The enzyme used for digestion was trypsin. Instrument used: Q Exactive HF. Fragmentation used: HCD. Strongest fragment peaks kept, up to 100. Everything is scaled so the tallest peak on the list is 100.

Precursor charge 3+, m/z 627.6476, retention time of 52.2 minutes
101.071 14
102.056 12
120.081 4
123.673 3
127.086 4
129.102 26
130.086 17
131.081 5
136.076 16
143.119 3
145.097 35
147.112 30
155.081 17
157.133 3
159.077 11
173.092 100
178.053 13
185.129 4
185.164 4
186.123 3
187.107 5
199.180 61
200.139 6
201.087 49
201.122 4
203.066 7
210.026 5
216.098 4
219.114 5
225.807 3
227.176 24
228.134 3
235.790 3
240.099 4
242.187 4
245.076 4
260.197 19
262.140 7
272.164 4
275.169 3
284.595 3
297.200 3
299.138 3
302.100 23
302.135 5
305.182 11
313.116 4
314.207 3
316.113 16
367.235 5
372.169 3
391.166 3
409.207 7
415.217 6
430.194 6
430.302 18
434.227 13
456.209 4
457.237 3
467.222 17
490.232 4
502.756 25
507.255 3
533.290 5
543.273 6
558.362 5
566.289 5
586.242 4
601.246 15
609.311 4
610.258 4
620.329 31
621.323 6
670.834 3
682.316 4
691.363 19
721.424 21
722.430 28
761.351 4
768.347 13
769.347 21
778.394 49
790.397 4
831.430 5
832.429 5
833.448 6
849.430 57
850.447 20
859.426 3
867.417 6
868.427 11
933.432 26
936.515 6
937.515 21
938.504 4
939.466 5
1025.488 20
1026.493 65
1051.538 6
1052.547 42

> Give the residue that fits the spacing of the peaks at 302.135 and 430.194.
It works out to 128.059, which fits glutamine (Q) (residue mass 128.059).

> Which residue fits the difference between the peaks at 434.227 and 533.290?
The separation is 99.063, consistent with valine (V) at residue mass 99.068.

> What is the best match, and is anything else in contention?
- TAEQLKM(ox)DVASASVESAK	firm, 99%

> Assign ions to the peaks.
b_2 at 173.09, y_9 at 849.43, y_8 at 778.39, a_2 at 145.10, y_6 at 620.33, y_1 at 147.11, b_8 at 933.43, y_1-H2O at 129.10, y_7 at 691.36, b_8²⁺ at 467.22, b_2-H2O at 155.08, y_1-NH3 at 130.09, imm. Q at 101.07, y_4 at 434.23, imm. E at 102.06, y_3 at 305.18, y_2-H2O at 200.14, b_4 at 430.19, b_5 at 543.27, y_5 at 533.29, b_3 at 302.14, y_9-H2O 13C at 832.43, y_9-H2O at 831.43, y_15²⁺ at 790.40, y_2-NH3 at 201.12, internal-KM(ox)DV at 490.23, internal-KM(ox)D at 391.17
Probably co-isolated: AEDSQYQGIIK (2+), giving b_2 at 201.09, y_2 at 260.20, b_3 at 316.11, y_4 at 430.30, y_5 at 558.36, y_6 at 721.42, y_8 at 936.52, y_9 at 1051.54